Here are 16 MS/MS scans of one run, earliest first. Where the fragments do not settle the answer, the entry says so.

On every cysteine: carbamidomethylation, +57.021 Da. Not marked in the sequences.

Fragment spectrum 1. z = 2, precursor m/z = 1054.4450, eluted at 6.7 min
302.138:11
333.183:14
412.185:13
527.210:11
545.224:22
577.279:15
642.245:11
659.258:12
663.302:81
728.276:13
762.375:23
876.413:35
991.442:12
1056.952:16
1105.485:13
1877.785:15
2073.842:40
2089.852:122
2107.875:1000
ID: ETAQDNSQENDNVSNEGTR [0.99]
Error: +3.2 ppm
Protein match: Uncharacterized protein YML020W (YML020W, Q03722)
Residues: 65-83
Neutral mass: 2106.875 Da
Annotated peaks:
302.138:11 b3
333.183:14 y3
412.185:13 b4-H2O
527.210:11 b5-H2O
545.224:22 b5
577.279:15 n/a
642.245:11 b6-NH3
659.258:12 b6
663.302:81 y6
728.276:13 b7-H2O
762.375:23 y7
876.413:35 y8
991.442:12 y9
1056.952:16 n/a
1105.485:13 y10
1877.785:15 y17
2073.842:40 n/a
2089.852:122 n/a
2107.875:1000 p

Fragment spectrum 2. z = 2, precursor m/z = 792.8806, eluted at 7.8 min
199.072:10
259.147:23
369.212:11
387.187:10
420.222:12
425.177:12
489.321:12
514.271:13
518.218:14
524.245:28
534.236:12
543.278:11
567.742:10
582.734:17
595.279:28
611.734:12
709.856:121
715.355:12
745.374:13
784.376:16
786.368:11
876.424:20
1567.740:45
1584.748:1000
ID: HASEVAENQTLEEK [0.90]
Error: +2.5 ppm
Protein match: Serine/threonine-protein kinase ATG1 (ATG1, P53104)
Residues: 767-780
Neutral mass: 1583.747 Da
Annotated peaks:
199.072:10 n/a
259.147:23 n/a
369.212:11 n/a
387.187:10 y3-H2O
420.222:12 n/a
425.177:12 b4
489.321:12 n/a
514.271:13 n/a
518.218:14 n/a
524.245:28 b5
534.236:12 b10²⁺
543.278:11 n/a
567.742:10 n/a
582.734:17 n/a
595.279:28 b6
611.734:12 n/a
709.856:121 n/a
715.355:12 y13-H2O²⁺
745.374:13 n/a
784.376:16 p-NH3²⁺
786.368:11 n/a
876.424:20 n/a
1567.740:45 n/a
1584.748:1000 p

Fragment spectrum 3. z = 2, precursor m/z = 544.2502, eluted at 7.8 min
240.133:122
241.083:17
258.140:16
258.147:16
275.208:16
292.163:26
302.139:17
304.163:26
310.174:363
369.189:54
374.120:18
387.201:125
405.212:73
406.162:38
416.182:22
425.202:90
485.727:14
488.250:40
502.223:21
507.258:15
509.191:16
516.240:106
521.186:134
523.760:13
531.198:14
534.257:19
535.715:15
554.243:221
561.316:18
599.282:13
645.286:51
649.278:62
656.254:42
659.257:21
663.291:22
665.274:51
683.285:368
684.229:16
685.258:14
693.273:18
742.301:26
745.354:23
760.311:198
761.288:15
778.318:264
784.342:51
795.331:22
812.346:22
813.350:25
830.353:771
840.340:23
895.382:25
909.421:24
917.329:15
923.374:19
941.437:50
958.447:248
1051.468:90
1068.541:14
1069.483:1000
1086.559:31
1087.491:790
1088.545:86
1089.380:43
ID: EKFEEDYK [0.99]
Error: -1.0 ppm
Protein match: DNA topoisomerase 1 (TOP1, P04786)
Residues: 264-271
Neutral mass: 1086.486 Da
Annotated peaks:
240.133:122 b2-H2O
241.083:17 n/a
258.140:16 n/a
258.147:16 b2
275.208:16 n/a
292.163:26 y2-H2O
302.139:17 n/a
304.163:26 n/a
310.174:363 y2
369.189:54 n/a
374.120:18 internal EED
387.201:125 b3-H2O
405.212:73 b3
406.162:38 internal FEE
416.182:22 n/a
425.202:90 y3
485.727:14 n/a
488.250:40 n/a
502.223:21 n/a
507.258:15 n/a
509.191:16 n/a
516.240:106 b4-H2O
521.186:134 internal FEED
523.760:13 n/a
531.198:14 n/a
534.257:19 b4
535.715:15 n/a
554.243:221 y4
561.316:18 n/a
599.282:13 n/a
645.286:51 b5-H2O
649.278:62 n/a
656.254:42 n/a
659.257:21 n/a
663.291:22 b5
665.274:51 y5-H2O
683.285:368 y5
684.229:16 n/a
685.258:14 n/a
693.273:18 n/a
742.301:26 n/a
745.354:23 n/a
760.311:198 b6-H2O
761.288:15 n/a
778.318:264 b6
784.342:51 n/a
795.331:22 n/a
812.346:22 y6-H2O
813.350:25 n/a
830.353:771 y6
840.340:23 n/a
895.382:25 n/a
909.421:24 n/a
917.329:15 n/a
923.374:19 b7-H2O
941.437:50 n/a
958.447:248 y7
1051.468:90 n/a
1068.541:14 n/a
1069.483:1000 n/a
1086.559:31 n/a
1087.491:790 p
1088.545:86 n/a
1089.380:43 n/a

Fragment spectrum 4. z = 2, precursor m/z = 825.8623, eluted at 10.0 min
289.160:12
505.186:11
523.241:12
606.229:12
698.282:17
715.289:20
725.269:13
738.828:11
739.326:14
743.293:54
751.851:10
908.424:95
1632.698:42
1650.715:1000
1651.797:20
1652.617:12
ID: SSNTDTHPLMYDNR [0.90]
Error: -0.2 ppm
Protein match: Phospholipid-transporting ATPase NEO1 (NEO1, P40527)
Residues: 87-100
Neutral mass: 1649.710 Da
Annotated peaks:
289.160:12 y2
505.186:11 b5
523.241:12 y8²⁺
606.229:12 b6
698.282:17 y5
715.289:20 n/a
725.269:13 b7-H2O
738.828:11 y12²⁺
739.326:14 y12²⁺ 13C
743.293:54 b7
751.851:10 n/a
908.424:95 y7
1632.698:42 n/a
1650.715:1000 p
1651.797:20 n/a
1652.617:12 n/a

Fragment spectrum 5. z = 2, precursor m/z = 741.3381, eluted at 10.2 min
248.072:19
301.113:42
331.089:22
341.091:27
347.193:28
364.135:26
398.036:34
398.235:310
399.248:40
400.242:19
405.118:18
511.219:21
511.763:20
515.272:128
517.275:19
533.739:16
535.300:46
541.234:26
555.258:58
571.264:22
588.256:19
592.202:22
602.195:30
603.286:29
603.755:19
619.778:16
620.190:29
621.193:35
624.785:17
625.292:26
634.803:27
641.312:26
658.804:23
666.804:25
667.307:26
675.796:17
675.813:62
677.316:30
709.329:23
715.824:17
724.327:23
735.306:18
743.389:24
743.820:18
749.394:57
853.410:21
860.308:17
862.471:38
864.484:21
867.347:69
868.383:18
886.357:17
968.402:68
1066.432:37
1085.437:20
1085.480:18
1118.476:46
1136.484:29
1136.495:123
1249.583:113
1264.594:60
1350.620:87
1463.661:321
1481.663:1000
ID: ESCNEIDVHPPGK [0.90]
Error: +0.0 ppm
Protein match: Long-chain-fatty-acid--CoA ligase 1 (FAA1, P30624)
Residues: 249-261
Neutral mass: 1480.662 Da
Annotated peaks:
248.072:19 n/a
301.113:42 n/a
331.089:22 n/a
341.091:27 n/a
347.193:28 n/a
364.135:26 n/a
398.036:34 n/a
398.235:310 y4
399.248:40 n/a
400.242:19 n/a
405.118:18 n/a
511.219:21 n/a
511.763:20 n/a
515.272:128 n/a
517.275:19 n/a
533.739:16 n/a
535.300:46 y5
541.234:26 n/a
555.258:58 n/a
571.264:22 n/a
588.256:19 n/a
592.202:22 a5
602.195:30 b5-H2O
603.286:29 n/a
603.755:19 n/a
619.778:16 n/a
620.190:29 b5
621.193:35 n/a
624.785:17 y11-NH3²⁺
625.292:26 y11-NH3²⁺ 13C
634.803:27 n/a
641.312:26 n/a
658.804:23 n/a
666.804:25 n/a
667.307:26 n/a
675.796:17 n/a
675.813:62 n/a
677.316:30 n/a
709.329:23 n/a
715.824:17 n/a
724.327:23 n/a
735.306:18 n/a
743.389:24 n/a
743.820:18 n/a
749.394:57 y7
853.410:21 n/a
860.308:17 n/a
862.471:38 y8
864.484:21 n/a
867.347:69 n/a
868.383:18 n/a
886.357:17 n/a
968.402:68 n/a
1066.432:37 b9-H2O
1085.437:20 n/a
1085.480:18 n/a
1118.476:46 n/a
1136.484:29 n/a
1136.495:123 n/a
1249.583:113 n/a
1264.594:60 n/a
1350.620:87 n/a
1463.661:321 n/a
1481.663:1000 p

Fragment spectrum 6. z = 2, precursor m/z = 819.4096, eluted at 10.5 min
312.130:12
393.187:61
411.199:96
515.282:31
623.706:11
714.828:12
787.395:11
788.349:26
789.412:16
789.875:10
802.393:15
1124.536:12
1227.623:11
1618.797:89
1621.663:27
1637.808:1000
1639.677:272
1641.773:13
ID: SHSVPDLNTATPSSPK [0.60] or other [0.40]
Neutral mass: 1636.805 Da
Annotated peaks:
312.130:12 b3
393.187:61 b4-H2O
411.199:96 b4
515.282:31 y5
623.706:11 n/a
714.828:12 n/a
787.395:11 n/a
788.349:26 n/a
789.412:16 n/a
789.875:10 n/a
802.393:15 n/a
1124.536:12 n/a
1227.623:11 y12
1618.797:89 n/a
1621.663:27 n/a
1637.808:1000 p
1639.677:272 n/a
1641.773:13 n/a

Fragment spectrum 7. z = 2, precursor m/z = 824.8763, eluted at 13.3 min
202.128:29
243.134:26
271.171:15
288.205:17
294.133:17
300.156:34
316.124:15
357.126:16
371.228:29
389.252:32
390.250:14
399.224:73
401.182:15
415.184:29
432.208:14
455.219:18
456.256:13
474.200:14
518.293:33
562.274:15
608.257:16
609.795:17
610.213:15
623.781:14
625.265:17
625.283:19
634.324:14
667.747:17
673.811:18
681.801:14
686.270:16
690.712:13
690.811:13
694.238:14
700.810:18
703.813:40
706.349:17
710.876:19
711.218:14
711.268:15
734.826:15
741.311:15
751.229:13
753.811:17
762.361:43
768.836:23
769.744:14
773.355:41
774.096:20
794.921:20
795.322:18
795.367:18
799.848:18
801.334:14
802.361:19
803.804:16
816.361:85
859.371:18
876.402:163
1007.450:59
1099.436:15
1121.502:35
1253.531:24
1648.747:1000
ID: IEGVENMNEDETLR [0.99]
Error: -1.8 ppm
Protein match: DOCK-like protein 1 (DCK1, Q06409)
Residues: 633-646
Neutral mass: 1647.738 Da
Annotated peaks:
202.128:29 n/a
243.134:26 b2
271.171:15 y2-NH3
288.205:17 y2
294.133:17 n/a
300.156:34 b3
316.124:15 n/a
357.126:16 n/a
371.228:29 a4
389.252:32 y3
390.250:14 n/a
399.224:73 b4
401.182:15 n/a
415.184:29 internal EGVE
432.208:14 n/a
455.219:18 n/a
456.256:13 n/a
474.200:14 internal VENM
518.293:33 y4
562.274:15 n/a
608.257:16 n/a
609.795:17 n/a
610.213:15 n/a
623.781:14 n/a
625.265:17 n/a
625.283:19 b6-NH3
634.324:14 n/a
667.747:17 n/a
673.811:18 n/a
681.801:14 n/a
686.270:16 n/a
690.712:13 n/a
690.811:13 n/a
694.238:14 n/a
700.810:18 n/a
703.813:40 y12²⁺
706.349:17 n/a
710.876:19 n/a
711.218:14 n/a
711.268:15 n/a
734.826:15 n/a
741.311:15 n/a
751.229:13 n/a
753.811:17 n/a
762.361:43 y6
768.836:23 n/a
769.744:14 n/a
773.355:41 b7
774.096:20 n/a
794.921:20 n/a
795.322:18 n/a
795.367:18 n/a
799.848:18 n/a
801.334:14 n/a
802.361:19 n/a
803.804:16 n/a
816.361:85 p-NH3²⁺
859.371:18 y7-NH3
876.402:163 y7
1007.450:59 y8
1099.436:15 n/a
1121.502:35 y9
1253.531:24 n/a
1648.747:1000 p

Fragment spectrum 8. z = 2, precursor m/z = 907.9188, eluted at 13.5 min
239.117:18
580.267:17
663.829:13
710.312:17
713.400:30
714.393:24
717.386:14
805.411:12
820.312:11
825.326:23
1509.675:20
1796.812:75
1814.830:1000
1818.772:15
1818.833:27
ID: HTNDIEDWSNNIQTK [0.90]
Error: -0.0 ppm
Protein match: Chitin synthase 3 (CHS3, P29465)
Residues: 497-511
Neutral mass: 1813.823 Da
Annotated peaks:
239.117:18 b2
580.267:17 n/a
663.829:13 n/a
710.312:17 b6
713.400:30 n/a
714.393:24 n/a
717.386:14 y6
805.411:12 n/a
820.312:11 n/a
825.326:23 b7
1509.675:20 n/a
1796.812:75 n/a
1814.830:1000 p
1818.772:15 n/a
1818.833:27 n/a

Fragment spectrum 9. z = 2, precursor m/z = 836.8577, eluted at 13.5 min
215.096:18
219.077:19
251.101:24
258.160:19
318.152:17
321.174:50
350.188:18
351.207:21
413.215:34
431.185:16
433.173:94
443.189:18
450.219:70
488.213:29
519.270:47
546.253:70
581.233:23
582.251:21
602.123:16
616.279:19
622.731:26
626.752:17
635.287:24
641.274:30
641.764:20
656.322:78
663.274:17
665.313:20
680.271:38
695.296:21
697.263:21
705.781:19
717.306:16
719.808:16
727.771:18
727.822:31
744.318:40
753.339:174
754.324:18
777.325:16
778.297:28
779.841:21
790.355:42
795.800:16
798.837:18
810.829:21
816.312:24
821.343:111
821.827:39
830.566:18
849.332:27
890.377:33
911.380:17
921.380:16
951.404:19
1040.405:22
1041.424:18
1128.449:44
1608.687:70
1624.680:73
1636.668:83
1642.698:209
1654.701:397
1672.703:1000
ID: SMVDLSESENMESSK [0.90]
Error: +2.4 ppm
Protein match: Uncharacterized protein YGR237C (YGR237C, P50089)
Residues: 215-229
Neutral mass: 1671.701 Da
Annotated peaks:
215.096:18 n/a
219.077:19 b2
251.101:24 n/a
258.160:19 n/a
318.152:17 b3
321.174:50 y3
350.188:18 n/a
351.207:21 n/a
413.215:34 n/a
431.185:16 n/a
433.173:94 b4
443.189:18 n/a
450.219:70 y4
488.213:29 n/a
519.270:47 n/a
546.253:70 b5
581.233:23 n/a
582.251:21 n/a
602.123:16 n/a
616.279:19 n/a
622.731:26 n/a
626.752:17 n/a
635.287:24 n/a
641.274:30 n/a
641.764:20 n/a
656.322:78 n/a
663.274:17 n/a
665.313:20 n/a
680.271:38 n/a
695.296:21 y6
697.263:21 n/a
705.781:19 n/a
717.306:16 n/a
719.808:16 n/a
727.771:18 n/a
727.822:31 y13²⁺
744.318:40 b7-H2O
753.339:174 n/a
754.324:18 n/a
777.325:16 n/a
778.297:28 n/a
779.841:21 n/a
790.355:42 n/a
795.800:16 n/a
798.837:18 n/a
810.829:21 n/a
816.312:24 n/a
821.343:111 n/a
821.827:39 n/a
830.566:18 n/a
849.332:27 n/a
890.377:33 n/a
911.380:17 y8
921.380:16 n/a
951.404:19 n/a
1040.405:22 y9
1041.424:18 n/a
1128.449:44 n/a
1608.687:70 n/a
1624.680:73 n/a
1636.668:83 n/a
1642.698:209 n/a
1654.701:397 n/a
1672.703:1000 p

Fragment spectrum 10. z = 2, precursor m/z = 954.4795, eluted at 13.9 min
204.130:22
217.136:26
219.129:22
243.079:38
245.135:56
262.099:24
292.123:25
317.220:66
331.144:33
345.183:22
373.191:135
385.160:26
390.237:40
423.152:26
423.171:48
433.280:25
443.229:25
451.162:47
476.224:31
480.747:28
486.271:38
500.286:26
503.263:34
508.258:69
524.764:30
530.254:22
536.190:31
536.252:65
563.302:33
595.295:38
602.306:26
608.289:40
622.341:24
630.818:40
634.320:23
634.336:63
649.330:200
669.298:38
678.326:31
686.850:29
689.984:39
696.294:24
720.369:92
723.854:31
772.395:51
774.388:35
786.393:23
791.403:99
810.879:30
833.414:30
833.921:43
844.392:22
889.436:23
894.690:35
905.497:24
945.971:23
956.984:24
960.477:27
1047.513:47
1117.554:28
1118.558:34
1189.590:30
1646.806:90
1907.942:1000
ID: IMQYIAAASSTHTESIGK [0.90]
Error: -0.7 ppm
Protein match: Myosin-5 (MYO5, Q04439)
Residues: 142-159
Neutral mass: 1906.944 Da
Annotated peaks:
204.130:22 y2
217.136:26 a2
219.129:22 n/a
243.079:38 n/a
245.135:56 b2
262.099:24 n/a
292.123:25 n/a
317.220:66 y3
331.144:33 n/a
345.183:22 n/a
373.191:135 b3
385.160:26 n/a
390.237:40 n/a
423.152:26 n/a
423.171:48 n/a
433.280:25 n/a
443.229:25 n/a
451.162:47 n/a
476.224:31 n/a
480.747:28 n/a
486.271:38 n/a
500.286:26 n/a
503.263:34 n/a
508.258:69 a4
524.764:30 n/a
530.254:22 n/a
536.190:31 n/a
536.252:65 b4
563.302:33 n/a
595.295:38 n/a
602.306:26 n/a
608.289:40 n/a
622.341:24 n/a
630.818:40 n/a
634.320:23 n/a
634.336:63 y6
649.330:200 b5
669.298:38 n/a
678.326:31 n/a
686.850:29 y14²⁺
689.984:39 n/a
696.294:24 n/a
720.369:92 b6
723.854:31 n/a
772.395:51 n/a
774.388:35 b7-NH3
786.393:23 n/a
791.403:99 b7
810.879:30 n/a
833.414:30 n/a
833.921:43 n/a
844.392:22 b16-NH3²⁺
889.436:23 y17-NH3²⁺
894.690:35 n/a
905.497:24 n/a
945.971:23 p-NH3²⁺
956.984:24 n/a
960.477:27 n/a
1047.513:47 n/a
1117.554:28 y11
1118.558:34 y11 13C
1189.590:30 n/a
1646.806:90 y16-NH3
1907.942:1000 p

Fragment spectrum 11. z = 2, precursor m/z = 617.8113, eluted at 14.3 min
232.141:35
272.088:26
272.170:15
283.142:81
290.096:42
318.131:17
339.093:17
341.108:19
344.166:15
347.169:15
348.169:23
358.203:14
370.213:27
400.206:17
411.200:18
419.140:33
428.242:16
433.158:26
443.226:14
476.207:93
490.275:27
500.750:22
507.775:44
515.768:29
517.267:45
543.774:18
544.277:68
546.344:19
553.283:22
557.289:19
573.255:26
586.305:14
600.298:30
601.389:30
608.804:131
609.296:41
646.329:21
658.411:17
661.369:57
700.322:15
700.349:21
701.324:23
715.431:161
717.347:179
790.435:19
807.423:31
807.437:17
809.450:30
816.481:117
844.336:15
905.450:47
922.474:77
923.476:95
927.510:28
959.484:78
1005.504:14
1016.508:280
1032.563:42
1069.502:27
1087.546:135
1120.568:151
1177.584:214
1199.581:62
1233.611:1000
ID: SDSETGGDILLK [0.99]
Error: -0.7 ppm
Protein match: FAS1 domain-containing protein YDR262W (YDR262W, Q12331)
Residues: 221-232
Neutral mass: 1233.608 Da
Annotated peaks:
232.141:35 n/a
272.088:26 b3-H2O
272.170:15 n/a
283.142:81 n/a
290.096:42 b3
318.131:17 n/a
339.093:17 n/a
341.108:19 n/a
344.166:15 n/a
347.169:15 n/a
348.169:23 n/a
358.203:14 n/a
370.213:27 n/a
400.206:17 n/a
411.200:18 n/a
419.140:33 b4
428.242:16 n/a
433.158:26 n/a
443.226:14 n/a
476.207:93 n/a
490.275:27 n/a
500.750:22 n/a
507.775:44 y10-H2O²⁺
515.768:29 n/a
517.267:45 n/a
543.774:18 n/a
544.277:68 n/a
546.344:19 n/a
553.283:22 n/a
557.289:19 n/a
573.255:26 n/a
586.305:14 n/a
600.298:30 n/a
601.389:30 y5
608.804:131 p-H2O²⁺
609.296:41 p-NH3²⁺
646.329:21 n/a
658.411:17 y6
661.369:57 n/a
700.322:15 n/a
700.349:21 n/a
701.324:23 n/a
715.431:161 y7
717.347:179 n/a
790.435:19 n/a
807.423:31 n/a
807.437:17 n/a
809.450:30 n/a
816.481:117 y8
844.336:15 b9-H2O
905.450:47 n/a
922.474:77 n/a
923.476:95 n/a
927.510:28 y9-H2O
959.484:78 n/a
1005.504:14 n/a
1016.508:280 n/a
1032.563:42 n/a
1069.502:27 n/a
1087.546:135 n/a
1120.568:151 n/a
1177.584:214 n/a
1199.581:62 n/a
1233.611:1000 n/a

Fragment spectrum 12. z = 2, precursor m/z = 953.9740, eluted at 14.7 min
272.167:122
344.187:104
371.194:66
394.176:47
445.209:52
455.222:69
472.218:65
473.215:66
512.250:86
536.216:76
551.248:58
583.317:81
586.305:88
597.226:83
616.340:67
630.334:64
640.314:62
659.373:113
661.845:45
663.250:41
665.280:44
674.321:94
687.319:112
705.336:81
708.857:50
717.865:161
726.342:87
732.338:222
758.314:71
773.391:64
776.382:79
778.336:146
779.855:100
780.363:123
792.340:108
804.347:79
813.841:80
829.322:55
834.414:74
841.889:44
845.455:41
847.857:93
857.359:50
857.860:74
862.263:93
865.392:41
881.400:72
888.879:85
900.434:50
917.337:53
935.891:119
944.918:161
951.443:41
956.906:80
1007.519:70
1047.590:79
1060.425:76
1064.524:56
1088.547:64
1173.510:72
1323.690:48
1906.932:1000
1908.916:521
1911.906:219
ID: IETEIGEQYQGQGSVLR [0.90]
Error: -5.1 ppm
Protein match: Mitochondrial distribution and morphology protein 12 (MDM12, Q92328)
Residues: 219-235
Neutral mass: 1905.933 Da
Annotated peaks:
272.167:122 n/a
344.187:104 b3
371.194:66 n/a
394.176:47 n/a
445.209:52 n/a
455.222:69 b4-H2O
472.218:65 n/a
473.215:66 b4
512.250:86 n/a
536.216:76 n/a
551.248:58 n/a
583.317:81 n/a
586.305:88 b5
597.226:83 n/a
616.340:67 n/a
630.334:64 n/a
640.314:62 n/a
659.373:113 y6
661.845:45 n/a
663.250:41 n/a
665.280:44 n/a
674.321:94 n/a
687.319:112 n/a
705.336:81 n/a
708.857:50 y13-H2O²⁺
717.865:161 y13²⁺
726.342:87 n/a
732.338:222 n/a
758.314:71 n/a
773.391:64 y14-H2O²⁺
776.382:79 n/a
778.336:146 n/a
779.855:100 n/a
780.363:123 n/a
792.340:108 n/a
804.347:79 n/a
813.841:80 n/a
829.322:55 n/a
834.414:74 n/a
841.889:44 n/a
845.455:41 n/a
847.857:93 n/a
857.359:50 n/a
857.860:74 n/a
862.263:93 n/a
865.392:41 n/a
881.400:72 n/a
888.879:85 n/a
900.434:50 b8
917.337:53 n/a
935.891:119 n/a
944.918:161 n/a
951.443:41 n/a
956.906:80 n/a
1007.519:70 y9
1047.590:79 n/a
1060.425:76 n/a
1064.524:56 n/a
1088.547:64 n/a
1173.510:72 n/a
1323.690:48 n/a
1906.932:1000 p
1908.916:521 n/a
1911.906:219 n/a

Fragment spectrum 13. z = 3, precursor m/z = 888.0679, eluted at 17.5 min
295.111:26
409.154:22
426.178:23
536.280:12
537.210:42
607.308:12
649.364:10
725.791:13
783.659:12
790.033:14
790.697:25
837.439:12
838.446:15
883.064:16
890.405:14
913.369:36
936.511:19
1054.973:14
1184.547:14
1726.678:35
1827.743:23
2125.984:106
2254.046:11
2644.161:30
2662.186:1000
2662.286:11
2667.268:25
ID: YMNQPSENHEGYFEVSTIQNFK [0.90]
Error: +0.5 ppm
Protein match: Dipeptidyl aminopeptidase A (STE13, P33894)
Residues: 826-847
Neutral mass: 2661.182 Da
Annotated peaks:
295.111:26 b2
409.154:22 b3
426.178:23 n/a
536.280:12 y4
537.210:42 b4
607.308:12 n/a
649.364:10 y5
725.791:13 b12²⁺
783.659:12 n/a
790.033:14 y20³⁺
790.697:25 n/a
837.439:12 y7
838.446:15 n/a
883.064:16 n/a
890.405:14 n/a
913.369:36 b15²⁺
936.511:19 y8
1054.973:14 n/a
1184.547:14 y20²⁺
1726.678:35 b14
1827.743:23 n/a
2125.984:106 y18
2254.046:11 y19
2644.161:30 n/a
2662.186:1000 p
2662.286:11 n/a
2667.268:25 n/a

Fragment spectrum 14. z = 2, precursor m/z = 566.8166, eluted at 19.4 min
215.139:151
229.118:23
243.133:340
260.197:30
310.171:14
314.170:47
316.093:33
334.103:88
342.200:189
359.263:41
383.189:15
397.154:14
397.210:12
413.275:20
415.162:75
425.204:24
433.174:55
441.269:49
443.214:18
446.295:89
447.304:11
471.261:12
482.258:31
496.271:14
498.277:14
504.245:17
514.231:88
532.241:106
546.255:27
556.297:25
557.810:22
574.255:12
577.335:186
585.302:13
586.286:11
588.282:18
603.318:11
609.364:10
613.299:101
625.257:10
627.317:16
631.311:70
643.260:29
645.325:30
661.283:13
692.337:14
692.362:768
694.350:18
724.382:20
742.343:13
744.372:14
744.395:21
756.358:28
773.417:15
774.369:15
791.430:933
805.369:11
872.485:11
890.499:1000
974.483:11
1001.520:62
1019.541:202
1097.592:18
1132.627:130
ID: LEVVDMSVLK [0.99]
Error: -2.0 ppm
Protein match: Uncharacterized peptidase YFR006W (YFR006W, P43590)
Residues: 473-482
Neutral mass: 1131.619 Da
Annotated peaks:
215.139:151 a2
229.118:23 internal EV
243.133:340 b2
260.197:30 y2
310.171:14 n/a
314.170:47 internal VVD
316.093:33 internal DMS-H2O
334.103:88 internal DMS
342.200:189 b3
359.263:41 y3
383.189:15 n/a
397.154:14 n/a
397.210:12 n/a
413.275:20 a4
415.162:75 n/a
425.204:24 n/a
433.174:55 internal VDMS
441.269:49 b4
443.214:18 internal EVVD
446.295:89 y4
447.304:11 n/a
471.261:12 n/a
482.258:31 n/a
496.271:14 n/a
498.277:14 n/a
504.245:17 n/a
514.231:88 n/a
532.241:106 n/a
546.255:27 n/a
556.297:25 b5
557.810:22 p-H2O²⁺
574.255:12 n/a
577.335:186 y5
585.302:13 n/a
586.286:11 n/a
588.282:18 n/a
603.318:11 n/a
609.364:10 n/a
613.299:101 n/a
625.257:10 n/a
627.317:16 n/a
631.311:70 n/a
643.260:29 n/a
645.325:30 n/a
661.283:13 n/a
692.337:14 n/a
692.362:768 y6
694.350:18 n/a
724.382:20 n/a
742.343:13 n/a
744.372:14 n/a
744.395:21 n/a
756.358:28 b7-H2O
773.417:15 y7-H2O
774.369:15 b7
791.430:933 y7
805.369:11 n/a
872.485:11 y8-H2O
890.499:1000 y8
974.483:11 n/a
1001.520:62 y9-H2O
1019.541:202 y9
1097.592:18 n/a
1132.627:130 p

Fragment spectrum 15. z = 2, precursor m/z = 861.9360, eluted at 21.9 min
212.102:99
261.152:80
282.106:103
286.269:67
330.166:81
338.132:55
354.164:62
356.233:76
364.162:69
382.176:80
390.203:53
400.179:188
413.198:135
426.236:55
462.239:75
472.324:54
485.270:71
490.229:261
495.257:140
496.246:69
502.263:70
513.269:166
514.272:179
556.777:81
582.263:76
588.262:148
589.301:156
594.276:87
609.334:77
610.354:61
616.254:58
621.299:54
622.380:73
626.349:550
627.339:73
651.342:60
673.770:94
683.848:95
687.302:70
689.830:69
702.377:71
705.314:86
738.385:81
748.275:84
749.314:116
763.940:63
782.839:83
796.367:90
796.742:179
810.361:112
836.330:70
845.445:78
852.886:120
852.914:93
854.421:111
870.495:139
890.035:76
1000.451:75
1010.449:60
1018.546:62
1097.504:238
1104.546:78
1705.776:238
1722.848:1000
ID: NPSTLLPTSSMFWNK [0.90]
Error: +7.4 ppm
Protein match: Chitin synthase 3 (CHS3, P29465)
Residues: 598-612
Neutral mass: 1721.857 Da
Annotated peaks:
212.102:99 b2
261.152:80 y2
282.106:103 b3-NH3
286.269:67 n/a
330.166:81 n/a
338.132:55 n/a
354.164:62 n/a
356.233:76 n/a
364.162:69 n/a
382.176:80 b4-H2O
390.203:53 n/a
400.179:188 b4
413.198:135 n/a
426.236:55 n/a
462.239:75 n/a
472.324:54 n/a
485.270:71 a5
490.229:261 n/a
495.257:140 b5-H2O
496.246:69 n/a
502.263:70 n/a
513.269:166 b5
514.272:179 n/a
556.777:81 n/a
582.263:76 n/a
588.262:148 n/a
589.301:156 n/a
594.276:87 n/a
609.334:77 n/a
610.354:61 n/a
616.254:58 n/a
621.299:54 n/a
622.380:73 n/a
626.349:550 b6
627.339:73 n/a
651.342:60 n/a
673.770:94 n/a
683.848:95 n/a
687.302:70 n/a
689.830:69 n/a
702.377:71 n/a
705.314:86 n/a
738.385:81 n/a
748.275:84 n/a
749.314:116 n/a
763.940:63 n/a
782.839:83 n/a
796.367:90 n/a
796.742:179 n/a
810.361:112 n/a
836.330:70 n/a
845.445:78 n/a
852.886:120 n/a
852.914:93 p-H2O²⁺
854.421:111 n/a
870.495:139 n/a
890.035:76 n/a
1000.451:75 y8
1010.449:60 n/a
1018.546:62 n/a
1097.504:238 y9
1104.546:78 n/a
1705.776:238 n/a
1722.848:1000 p

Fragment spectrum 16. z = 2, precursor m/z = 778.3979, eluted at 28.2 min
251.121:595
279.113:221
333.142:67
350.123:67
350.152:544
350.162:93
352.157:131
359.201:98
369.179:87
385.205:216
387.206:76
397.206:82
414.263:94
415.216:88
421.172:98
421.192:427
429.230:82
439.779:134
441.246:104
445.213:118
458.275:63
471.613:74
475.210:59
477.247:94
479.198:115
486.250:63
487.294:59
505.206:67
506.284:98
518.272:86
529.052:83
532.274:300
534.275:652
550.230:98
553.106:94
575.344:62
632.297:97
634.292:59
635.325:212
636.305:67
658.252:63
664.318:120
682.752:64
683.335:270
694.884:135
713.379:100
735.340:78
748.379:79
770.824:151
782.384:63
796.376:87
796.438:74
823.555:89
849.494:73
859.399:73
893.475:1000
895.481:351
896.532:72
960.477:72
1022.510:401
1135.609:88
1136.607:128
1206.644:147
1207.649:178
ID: MFAALEPLYEMLK [0.99]
Error: -0.9 ppm
Protein match: Serine/threonine-protein kinase TOR2 (TOR2, P32600)
Residues: 1987-1999
Neutral mass: 1554.781 Da
Annotated peaks:
251.121:595 a2
279.113:221 b2
333.142:67 n/a
350.123:67 n/a
350.152:544 b3
350.162:93 n/a
352.157:131 n/a
359.201:98 n/a
369.179:87 n/a
385.205:216 internal AALE
387.206:76 n/a
397.206:82 n/a
414.263:94 n/a
415.216:88 n/a
421.172:98 n/a
421.192:427 b4
429.230:82 n/a
439.779:134 n/a
441.246:104 n/a
445.213:118 n/a
458.275:63 n/a
471.613:74 n/a
475.210:59 n/a
477.247:94 n/a
479.198:115 n/a
486.250:63 n/a
487.294:59 n/a
505.206:67 n/a
506.284:98 n/a
518.272:86 n/a
529.052:83 n/a
532.274:300 n/a
534.275:652 b5
550.230:98 n/a
553.106:94 n/a
575.344:62 n/a
632.297:97 n/a
634.292:59 internal PLYEM
635.325:212 n/a
636.305:67 n/a
658.252:63 n/a
664.318:120 n/a
682.752:64 n/a
683.335:270 y5
694.884:135 n/a
713.379:100 n/a
735.340:78 n/a
748.379:79 n/a
770.824:151 n/a
782.384:63 n/a
796.376:87 n/a
796.438:74 y6
823.555:89 n/a
849.494:73 n/a
859.399:73 n/a
893.475:1000 y7
895.481:351 n/a
896.532:72 n/a
960.477:72 n/a
1022.510:401 y8
1135.609:88 y9
1136.607:128 n/a
1206.644:147 y10
1207.649:178 y10 13C

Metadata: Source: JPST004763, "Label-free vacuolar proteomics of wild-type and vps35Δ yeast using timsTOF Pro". Species sampled: Saccharomyces cerevisiae. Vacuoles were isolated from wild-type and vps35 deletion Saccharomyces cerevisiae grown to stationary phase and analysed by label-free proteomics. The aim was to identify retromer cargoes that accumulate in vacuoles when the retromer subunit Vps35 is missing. The sample was digested using trypsin. The mass spectrometer used for acquisition was timsTOF Pro.